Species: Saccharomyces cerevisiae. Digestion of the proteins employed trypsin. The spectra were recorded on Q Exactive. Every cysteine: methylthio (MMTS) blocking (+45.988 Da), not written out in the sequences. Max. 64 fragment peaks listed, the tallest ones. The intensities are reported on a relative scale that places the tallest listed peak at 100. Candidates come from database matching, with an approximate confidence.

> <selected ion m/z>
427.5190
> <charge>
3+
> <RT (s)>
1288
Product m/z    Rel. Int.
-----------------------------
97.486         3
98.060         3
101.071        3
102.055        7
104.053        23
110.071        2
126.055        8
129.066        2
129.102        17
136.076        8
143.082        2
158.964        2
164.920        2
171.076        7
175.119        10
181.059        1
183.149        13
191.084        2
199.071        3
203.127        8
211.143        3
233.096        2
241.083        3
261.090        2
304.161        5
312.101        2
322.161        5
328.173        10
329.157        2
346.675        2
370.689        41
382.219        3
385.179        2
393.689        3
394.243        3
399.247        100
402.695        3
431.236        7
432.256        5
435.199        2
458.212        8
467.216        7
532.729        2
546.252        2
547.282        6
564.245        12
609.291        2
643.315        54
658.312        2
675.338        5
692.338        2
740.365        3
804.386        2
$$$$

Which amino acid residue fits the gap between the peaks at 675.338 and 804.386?
Delta = 129.048; match: glutamate (E) (residue mass 129.043).

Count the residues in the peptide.
10 amino acid residues.

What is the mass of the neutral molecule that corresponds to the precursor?
First m/z − 1.00728, then × 3: 1279.535 Da.

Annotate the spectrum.
- 101.071: Imm-Q
- 102.055: a1
- 104.053: Imm-M
- 175.119: y1
- 199.071: b2-H2O
- 304.161: y2
- 393.689: y6-H2O^2+
- 402.695: y6^2+
- 432.256: y3
- 458.212: y7-H2O^2+
- 467.216: y7^2+
- 532.729: y8^2+
- 547.282: y4
- 658.312: y5-NH3
- 675.338: y5
- 804.386: y6

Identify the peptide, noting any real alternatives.
1) ESMEEQDKER (confidence 99%)